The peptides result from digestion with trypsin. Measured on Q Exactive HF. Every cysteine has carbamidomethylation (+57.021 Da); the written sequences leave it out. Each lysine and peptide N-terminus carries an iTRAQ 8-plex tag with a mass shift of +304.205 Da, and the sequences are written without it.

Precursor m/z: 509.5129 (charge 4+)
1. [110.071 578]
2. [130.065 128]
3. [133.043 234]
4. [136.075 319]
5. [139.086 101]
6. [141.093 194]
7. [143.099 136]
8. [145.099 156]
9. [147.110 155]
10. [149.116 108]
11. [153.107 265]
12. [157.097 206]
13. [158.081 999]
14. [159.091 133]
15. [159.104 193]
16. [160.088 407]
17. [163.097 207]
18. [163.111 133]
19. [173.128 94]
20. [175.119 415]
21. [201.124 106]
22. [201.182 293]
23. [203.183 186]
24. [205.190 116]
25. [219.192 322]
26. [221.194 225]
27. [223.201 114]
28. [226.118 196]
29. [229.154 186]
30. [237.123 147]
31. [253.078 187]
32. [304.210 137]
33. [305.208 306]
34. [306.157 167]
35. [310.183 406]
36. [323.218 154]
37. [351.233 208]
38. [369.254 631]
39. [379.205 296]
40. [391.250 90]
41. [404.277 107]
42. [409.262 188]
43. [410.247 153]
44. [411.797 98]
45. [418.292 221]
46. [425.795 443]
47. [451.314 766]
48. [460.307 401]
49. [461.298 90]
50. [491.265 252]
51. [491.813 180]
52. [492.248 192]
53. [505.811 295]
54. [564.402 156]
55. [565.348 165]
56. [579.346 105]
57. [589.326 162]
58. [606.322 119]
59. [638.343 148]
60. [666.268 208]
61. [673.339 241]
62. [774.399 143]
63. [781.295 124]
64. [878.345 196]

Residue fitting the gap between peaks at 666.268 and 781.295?
The observed gap, 115.027, agrees with the residue mass of aspartate (D), 115.027.

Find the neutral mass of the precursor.
The neutral mass is 2034.022 Da, from (m/z − 1.00728) × 4.

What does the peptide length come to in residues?
It contains 11 residues.

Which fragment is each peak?
b1++ = 369.254; b2++ = 425.795; y1+ = 175.119; b3++ = 505.811; C(cam) immonium = 133.043; y5+ = 666.268; y7+ = 878.345; y2+ = 306.157; y6+ = 781.295; b4++ = 579.346

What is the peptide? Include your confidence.
KLCFPDCAEMR 0.99

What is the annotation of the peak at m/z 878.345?
m/z 878.345 is labelled y7+, which refers to the last 7 residues (PDCAEMR), charge 1+.

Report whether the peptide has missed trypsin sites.
Yes, 1; the enzyme did not cut after K1.